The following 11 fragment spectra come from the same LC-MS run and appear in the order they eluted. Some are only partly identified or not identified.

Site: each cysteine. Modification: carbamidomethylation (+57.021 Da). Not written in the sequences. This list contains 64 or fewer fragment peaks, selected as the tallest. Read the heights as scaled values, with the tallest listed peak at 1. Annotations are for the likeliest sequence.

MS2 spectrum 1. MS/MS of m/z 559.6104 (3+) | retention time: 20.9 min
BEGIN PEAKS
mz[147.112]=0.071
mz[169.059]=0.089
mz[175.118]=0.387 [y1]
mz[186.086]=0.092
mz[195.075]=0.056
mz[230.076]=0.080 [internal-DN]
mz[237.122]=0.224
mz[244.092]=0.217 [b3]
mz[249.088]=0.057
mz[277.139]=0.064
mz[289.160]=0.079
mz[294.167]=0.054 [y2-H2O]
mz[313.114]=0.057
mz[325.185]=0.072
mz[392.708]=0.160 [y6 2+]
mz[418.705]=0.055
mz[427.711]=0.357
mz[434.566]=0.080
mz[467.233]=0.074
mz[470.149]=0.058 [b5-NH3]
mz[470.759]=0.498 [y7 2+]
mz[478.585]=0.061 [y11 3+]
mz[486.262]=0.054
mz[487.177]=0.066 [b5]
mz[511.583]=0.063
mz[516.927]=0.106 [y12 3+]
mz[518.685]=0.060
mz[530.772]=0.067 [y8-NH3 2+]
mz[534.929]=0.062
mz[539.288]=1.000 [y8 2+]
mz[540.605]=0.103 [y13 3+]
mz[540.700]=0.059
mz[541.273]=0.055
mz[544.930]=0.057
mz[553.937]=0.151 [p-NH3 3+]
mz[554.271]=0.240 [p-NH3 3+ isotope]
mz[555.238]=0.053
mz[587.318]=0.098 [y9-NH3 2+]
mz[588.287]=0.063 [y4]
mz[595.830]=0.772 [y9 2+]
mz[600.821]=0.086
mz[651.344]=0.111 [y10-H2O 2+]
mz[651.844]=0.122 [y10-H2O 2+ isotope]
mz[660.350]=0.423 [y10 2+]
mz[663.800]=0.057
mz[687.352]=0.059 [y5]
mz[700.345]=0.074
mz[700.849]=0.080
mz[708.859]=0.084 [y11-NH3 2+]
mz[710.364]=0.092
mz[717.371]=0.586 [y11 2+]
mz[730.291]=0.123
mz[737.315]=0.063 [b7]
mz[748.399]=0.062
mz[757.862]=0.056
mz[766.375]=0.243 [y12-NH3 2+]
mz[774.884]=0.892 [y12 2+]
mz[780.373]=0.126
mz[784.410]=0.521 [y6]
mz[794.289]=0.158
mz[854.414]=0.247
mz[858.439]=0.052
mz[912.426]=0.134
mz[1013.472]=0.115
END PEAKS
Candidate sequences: {"GADNELHRPVM[+31.9898]IHR": "probable"}
Modifications: dioxidation on M11 | Theoretical neutral mass: 1675.8213 Da | Precursor error: -7.1 ppm | Matched intensity: 68% | Cleavages seen: 11 of 13 | Protein: Threonine--tRNA ligase (thrS, A5FP01) | Residues: 504-517

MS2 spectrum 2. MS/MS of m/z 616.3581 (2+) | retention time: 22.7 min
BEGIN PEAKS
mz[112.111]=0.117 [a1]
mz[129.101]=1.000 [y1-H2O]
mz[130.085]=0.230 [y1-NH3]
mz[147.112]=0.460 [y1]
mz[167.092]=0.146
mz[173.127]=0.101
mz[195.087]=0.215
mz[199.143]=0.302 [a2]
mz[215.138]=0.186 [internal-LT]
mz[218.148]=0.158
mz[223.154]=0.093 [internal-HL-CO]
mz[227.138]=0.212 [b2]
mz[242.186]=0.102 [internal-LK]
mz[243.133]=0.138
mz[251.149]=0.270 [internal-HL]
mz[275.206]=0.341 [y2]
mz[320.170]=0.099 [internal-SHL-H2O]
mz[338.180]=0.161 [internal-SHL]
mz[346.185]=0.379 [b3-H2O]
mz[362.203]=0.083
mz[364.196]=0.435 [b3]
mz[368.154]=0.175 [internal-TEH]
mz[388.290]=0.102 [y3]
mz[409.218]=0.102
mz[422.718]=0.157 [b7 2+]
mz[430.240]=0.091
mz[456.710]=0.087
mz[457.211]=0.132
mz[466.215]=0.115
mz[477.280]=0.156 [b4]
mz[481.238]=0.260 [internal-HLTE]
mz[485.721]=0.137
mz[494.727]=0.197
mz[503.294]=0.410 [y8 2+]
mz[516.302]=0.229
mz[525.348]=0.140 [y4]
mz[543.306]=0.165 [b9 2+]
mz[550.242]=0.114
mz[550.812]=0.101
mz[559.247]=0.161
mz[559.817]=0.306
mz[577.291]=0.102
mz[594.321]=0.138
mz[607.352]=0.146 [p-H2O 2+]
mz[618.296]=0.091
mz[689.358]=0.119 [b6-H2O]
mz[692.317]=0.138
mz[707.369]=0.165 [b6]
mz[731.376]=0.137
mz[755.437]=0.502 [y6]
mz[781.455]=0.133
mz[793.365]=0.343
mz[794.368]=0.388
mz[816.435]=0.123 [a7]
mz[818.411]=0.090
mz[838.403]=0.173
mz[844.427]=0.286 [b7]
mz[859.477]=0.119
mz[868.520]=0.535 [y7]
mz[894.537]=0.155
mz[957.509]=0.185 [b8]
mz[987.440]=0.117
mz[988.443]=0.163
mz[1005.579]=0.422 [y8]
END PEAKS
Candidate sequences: {"[+26.0157]-ISHLTEHLKK": "likely"}

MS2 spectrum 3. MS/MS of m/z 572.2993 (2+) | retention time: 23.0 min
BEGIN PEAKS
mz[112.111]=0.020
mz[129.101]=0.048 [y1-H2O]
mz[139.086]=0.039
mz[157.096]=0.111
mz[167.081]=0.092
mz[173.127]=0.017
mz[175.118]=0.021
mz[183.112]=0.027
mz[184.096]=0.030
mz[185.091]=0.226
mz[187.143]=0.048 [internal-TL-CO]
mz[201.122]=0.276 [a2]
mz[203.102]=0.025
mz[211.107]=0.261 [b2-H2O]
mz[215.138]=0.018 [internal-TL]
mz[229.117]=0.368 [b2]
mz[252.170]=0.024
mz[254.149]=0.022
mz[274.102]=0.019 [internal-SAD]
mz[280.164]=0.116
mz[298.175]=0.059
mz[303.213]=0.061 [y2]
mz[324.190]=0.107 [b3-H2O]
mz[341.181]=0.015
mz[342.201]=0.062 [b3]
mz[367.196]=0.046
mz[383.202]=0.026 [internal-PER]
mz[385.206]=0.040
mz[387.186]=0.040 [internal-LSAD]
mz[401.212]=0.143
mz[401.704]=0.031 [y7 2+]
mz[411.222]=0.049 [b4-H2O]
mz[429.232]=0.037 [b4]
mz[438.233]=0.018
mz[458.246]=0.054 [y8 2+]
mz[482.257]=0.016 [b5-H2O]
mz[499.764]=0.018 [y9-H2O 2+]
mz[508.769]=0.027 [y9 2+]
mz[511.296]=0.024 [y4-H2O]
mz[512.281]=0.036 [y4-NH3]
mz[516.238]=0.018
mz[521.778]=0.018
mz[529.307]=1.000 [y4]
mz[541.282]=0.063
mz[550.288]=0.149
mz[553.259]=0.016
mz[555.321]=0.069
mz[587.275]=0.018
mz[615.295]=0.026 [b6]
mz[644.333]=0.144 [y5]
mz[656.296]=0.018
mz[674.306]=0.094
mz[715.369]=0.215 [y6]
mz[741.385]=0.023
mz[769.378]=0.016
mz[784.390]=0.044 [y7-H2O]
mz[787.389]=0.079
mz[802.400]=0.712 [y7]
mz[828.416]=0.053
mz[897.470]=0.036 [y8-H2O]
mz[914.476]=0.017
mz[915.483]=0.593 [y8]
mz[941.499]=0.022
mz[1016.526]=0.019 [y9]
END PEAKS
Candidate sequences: {"[+26.0157]-TTLSADPERK": "likely"}

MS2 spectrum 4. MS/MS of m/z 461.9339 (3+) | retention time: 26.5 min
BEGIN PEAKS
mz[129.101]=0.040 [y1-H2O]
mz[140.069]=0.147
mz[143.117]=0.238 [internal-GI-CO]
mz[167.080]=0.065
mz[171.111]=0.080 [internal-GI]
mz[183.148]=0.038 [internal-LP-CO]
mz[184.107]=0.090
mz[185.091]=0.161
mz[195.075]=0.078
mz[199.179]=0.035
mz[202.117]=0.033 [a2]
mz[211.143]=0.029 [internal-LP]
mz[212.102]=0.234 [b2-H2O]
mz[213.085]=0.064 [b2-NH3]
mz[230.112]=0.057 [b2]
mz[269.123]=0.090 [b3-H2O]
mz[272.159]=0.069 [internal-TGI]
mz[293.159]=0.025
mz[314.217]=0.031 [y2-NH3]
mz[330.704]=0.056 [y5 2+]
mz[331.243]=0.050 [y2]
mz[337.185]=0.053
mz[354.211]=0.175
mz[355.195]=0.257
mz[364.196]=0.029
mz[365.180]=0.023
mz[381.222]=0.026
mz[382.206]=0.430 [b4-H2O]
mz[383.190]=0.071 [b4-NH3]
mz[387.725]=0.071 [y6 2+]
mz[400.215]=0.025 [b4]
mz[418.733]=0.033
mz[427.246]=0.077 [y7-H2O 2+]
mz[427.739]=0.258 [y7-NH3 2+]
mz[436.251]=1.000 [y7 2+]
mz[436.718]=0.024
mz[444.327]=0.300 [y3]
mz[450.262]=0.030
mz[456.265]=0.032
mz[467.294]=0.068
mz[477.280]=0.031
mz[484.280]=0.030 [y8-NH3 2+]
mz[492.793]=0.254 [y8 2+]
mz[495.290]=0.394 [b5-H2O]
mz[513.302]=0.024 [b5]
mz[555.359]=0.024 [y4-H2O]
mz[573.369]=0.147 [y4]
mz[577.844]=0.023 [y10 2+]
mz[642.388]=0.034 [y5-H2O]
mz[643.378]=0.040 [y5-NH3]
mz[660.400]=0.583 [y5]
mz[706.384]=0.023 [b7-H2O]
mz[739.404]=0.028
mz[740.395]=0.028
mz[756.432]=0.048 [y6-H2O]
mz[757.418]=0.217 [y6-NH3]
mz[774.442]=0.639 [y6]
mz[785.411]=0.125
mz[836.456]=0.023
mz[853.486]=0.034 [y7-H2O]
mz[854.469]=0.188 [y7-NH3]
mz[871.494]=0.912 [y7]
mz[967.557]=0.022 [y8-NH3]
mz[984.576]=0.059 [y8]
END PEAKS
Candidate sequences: {"QTGILPNSELR[+28.0313]K": "probable"}
Modifications: dimethylation on R11 | Theoretical neutral mass: 1382.7882 Da | Precursor error: -6.0 ppm | Matched intensity: 82% | Cleavages seen: 8 of 11 | Protein: SusC-like TonB-dependent receptor (Fjoh_0403, A5FMY7) | Residues: 387-398

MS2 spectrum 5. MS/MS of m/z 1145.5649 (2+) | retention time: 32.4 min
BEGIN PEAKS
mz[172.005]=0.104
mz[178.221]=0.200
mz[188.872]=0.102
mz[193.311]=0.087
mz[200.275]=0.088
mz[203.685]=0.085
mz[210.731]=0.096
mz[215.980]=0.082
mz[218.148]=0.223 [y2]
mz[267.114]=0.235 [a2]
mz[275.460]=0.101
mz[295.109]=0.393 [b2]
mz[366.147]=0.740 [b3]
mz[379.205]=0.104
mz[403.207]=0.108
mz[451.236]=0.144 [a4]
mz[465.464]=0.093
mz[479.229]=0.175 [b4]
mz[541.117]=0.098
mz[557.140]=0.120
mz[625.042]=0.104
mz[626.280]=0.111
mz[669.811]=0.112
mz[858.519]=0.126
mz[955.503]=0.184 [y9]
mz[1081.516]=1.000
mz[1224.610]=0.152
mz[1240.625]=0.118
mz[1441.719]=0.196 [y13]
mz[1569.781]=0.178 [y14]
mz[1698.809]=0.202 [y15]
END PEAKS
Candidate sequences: {"MYALLEQSNERPPSAEE[+14.0157]IAK": "unlikely", "MYALLEQSNERPPSAE[+14.0157]EIAK": "unlikely"}
The peaks do not settle the modification site.

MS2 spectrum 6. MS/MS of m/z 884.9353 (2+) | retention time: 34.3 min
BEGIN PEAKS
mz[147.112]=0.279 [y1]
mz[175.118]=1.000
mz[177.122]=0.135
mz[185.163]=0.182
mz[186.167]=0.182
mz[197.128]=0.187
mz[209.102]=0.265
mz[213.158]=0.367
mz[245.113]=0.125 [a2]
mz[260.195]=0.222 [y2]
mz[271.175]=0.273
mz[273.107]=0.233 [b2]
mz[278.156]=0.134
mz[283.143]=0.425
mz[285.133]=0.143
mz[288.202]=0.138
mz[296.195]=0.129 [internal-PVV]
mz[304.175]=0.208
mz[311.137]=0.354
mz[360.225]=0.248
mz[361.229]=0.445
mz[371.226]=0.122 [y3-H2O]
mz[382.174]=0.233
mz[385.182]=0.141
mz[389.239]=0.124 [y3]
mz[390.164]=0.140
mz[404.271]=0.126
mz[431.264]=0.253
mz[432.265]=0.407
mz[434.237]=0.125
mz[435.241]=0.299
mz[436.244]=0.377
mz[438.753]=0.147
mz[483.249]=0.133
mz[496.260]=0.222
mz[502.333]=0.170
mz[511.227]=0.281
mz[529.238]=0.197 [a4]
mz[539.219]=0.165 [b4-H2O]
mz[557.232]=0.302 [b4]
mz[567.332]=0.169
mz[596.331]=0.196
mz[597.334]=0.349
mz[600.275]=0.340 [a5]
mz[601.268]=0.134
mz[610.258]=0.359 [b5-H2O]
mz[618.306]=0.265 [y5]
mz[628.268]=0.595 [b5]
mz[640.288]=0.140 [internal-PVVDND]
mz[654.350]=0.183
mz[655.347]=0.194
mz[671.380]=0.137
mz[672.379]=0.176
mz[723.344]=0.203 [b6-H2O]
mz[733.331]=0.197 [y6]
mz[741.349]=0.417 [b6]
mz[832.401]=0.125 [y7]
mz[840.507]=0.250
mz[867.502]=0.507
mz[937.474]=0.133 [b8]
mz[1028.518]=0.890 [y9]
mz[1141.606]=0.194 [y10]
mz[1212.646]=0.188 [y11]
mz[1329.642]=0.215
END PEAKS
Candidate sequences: {"E[+14.0157]EFHALPVVDNDELK": "possible", "EE[+14.0157]FHALPVVDNDELK": "possible"}
The peaks do not settle the modification site.
Protein: CBS domain containing protein (Fjoh_1068, A5FL09) | Residues: 108-122

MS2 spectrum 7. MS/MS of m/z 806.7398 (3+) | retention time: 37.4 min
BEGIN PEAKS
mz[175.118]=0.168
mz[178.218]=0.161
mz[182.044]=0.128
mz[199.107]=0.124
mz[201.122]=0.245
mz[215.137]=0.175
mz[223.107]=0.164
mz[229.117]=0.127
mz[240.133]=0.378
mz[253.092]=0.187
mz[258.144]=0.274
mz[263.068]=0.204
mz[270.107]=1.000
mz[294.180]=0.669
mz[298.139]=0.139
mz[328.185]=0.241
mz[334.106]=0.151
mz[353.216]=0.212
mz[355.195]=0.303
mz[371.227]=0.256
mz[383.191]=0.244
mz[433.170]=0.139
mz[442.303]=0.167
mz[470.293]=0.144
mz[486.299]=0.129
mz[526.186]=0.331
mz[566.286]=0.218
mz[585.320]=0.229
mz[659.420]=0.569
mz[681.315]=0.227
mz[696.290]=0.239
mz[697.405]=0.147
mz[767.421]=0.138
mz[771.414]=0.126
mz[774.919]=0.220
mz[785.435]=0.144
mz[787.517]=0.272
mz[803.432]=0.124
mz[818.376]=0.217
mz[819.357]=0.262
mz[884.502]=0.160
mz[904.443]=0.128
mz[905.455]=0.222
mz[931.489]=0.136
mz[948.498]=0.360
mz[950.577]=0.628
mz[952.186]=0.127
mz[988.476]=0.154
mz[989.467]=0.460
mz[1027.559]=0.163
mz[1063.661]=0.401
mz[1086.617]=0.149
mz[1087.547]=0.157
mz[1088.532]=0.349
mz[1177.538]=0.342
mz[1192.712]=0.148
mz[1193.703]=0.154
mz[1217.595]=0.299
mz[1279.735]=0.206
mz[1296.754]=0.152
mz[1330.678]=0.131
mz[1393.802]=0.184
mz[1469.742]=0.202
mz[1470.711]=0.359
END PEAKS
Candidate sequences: no reliable match

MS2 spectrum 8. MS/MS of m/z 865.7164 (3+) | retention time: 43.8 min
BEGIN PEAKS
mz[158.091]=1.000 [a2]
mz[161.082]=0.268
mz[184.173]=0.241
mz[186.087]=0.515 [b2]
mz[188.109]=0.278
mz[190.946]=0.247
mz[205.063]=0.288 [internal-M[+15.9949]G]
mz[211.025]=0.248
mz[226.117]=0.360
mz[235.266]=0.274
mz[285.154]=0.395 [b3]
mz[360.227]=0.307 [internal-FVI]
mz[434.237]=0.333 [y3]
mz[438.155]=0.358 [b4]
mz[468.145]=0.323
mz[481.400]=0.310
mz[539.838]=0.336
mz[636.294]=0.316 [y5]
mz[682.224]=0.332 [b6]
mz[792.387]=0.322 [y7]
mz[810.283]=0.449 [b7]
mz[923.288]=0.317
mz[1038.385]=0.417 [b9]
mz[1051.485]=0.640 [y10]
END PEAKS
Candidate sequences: {"NAVEEDQIDFVIM[+15.9949]GTTGVSDWTK with an aluminium ion in place of three protons (+23.958 Da) (unlocalised)": "possible"}

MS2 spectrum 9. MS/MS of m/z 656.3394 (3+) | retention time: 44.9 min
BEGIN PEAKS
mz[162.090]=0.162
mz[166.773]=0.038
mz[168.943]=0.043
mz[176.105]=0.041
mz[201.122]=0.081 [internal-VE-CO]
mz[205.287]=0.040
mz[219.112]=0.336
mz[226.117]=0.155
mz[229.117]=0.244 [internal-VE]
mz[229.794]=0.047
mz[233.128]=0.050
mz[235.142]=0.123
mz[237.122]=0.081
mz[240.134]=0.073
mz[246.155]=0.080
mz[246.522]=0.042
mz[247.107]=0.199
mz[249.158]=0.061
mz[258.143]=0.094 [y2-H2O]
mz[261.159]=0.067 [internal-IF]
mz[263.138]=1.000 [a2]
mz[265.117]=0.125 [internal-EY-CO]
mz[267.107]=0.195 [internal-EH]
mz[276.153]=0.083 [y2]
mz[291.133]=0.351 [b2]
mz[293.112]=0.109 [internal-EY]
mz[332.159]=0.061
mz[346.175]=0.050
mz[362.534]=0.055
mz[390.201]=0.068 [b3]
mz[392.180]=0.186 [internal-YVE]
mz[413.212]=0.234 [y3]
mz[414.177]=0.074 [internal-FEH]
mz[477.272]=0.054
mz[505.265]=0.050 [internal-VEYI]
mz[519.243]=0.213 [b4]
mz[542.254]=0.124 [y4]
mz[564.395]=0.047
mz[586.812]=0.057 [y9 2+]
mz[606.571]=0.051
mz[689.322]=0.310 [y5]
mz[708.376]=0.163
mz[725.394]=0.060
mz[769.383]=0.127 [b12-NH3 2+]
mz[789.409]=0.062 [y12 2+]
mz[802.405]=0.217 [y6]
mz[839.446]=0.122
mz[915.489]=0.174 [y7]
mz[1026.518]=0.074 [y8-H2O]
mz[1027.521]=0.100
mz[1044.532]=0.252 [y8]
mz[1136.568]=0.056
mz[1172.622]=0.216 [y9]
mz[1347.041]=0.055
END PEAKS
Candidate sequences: {"[+26.0157]-TYVEYIKELIFEHEK": "probable"}
Modifications: an acetaldehyde adduct on the N-terminus | Theoretical neutral mass: 1966.0088 Da | Precursor error: -6.3 ppm | Matched intensity: 66% | Cleavages seen: 11 of 14 | Protein: PAS/PAC sensor protein (Fjoh_2525, A5FGW8) | Residues: 167-181

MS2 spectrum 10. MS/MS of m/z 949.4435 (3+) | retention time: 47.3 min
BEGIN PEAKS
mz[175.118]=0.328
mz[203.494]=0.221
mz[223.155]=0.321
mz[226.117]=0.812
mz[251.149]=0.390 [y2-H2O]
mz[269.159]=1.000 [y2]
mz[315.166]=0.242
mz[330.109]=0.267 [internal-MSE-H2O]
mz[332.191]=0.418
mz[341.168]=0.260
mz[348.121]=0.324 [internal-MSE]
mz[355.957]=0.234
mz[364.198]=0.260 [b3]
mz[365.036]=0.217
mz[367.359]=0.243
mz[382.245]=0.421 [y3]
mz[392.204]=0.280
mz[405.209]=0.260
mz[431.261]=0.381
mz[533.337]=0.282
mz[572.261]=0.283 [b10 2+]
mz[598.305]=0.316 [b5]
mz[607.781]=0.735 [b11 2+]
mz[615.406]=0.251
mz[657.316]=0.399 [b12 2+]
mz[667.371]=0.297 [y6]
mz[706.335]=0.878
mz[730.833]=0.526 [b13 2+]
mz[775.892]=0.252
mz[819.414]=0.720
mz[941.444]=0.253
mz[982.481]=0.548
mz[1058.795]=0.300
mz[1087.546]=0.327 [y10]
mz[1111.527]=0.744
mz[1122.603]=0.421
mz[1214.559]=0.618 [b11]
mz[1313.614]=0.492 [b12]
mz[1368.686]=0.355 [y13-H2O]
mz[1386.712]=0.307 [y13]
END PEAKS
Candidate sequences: {"[+26.0157]-SIHPHPTMSEAVM[+15.9949]EAVADAYGEVIHL": "unlikely"}

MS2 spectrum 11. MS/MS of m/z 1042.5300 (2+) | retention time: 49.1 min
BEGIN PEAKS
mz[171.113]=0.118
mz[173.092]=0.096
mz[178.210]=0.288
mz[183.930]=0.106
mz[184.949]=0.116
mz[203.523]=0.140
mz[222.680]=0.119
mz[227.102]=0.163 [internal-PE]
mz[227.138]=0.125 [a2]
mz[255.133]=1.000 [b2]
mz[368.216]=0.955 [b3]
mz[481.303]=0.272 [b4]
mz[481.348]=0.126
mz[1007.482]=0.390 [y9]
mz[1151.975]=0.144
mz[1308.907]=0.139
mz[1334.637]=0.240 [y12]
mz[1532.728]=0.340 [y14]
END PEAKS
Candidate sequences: {"[+26.0157]-IDILAPTPETPSMTMALEK": "possible"}

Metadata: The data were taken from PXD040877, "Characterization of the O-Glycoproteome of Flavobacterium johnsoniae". organism=Flavobacterium johnsoniae UW101. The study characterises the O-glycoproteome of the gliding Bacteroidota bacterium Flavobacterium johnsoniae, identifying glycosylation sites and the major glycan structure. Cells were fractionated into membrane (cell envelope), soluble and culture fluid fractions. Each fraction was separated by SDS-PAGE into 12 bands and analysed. The sample: strain: UW101; material: soluble fraction; extract: SDS-PAGE gel bands, trypsin digest. Digestion of the proteins employed trypsin. The mass spectrometer was Orbitrap Fusion Lumos.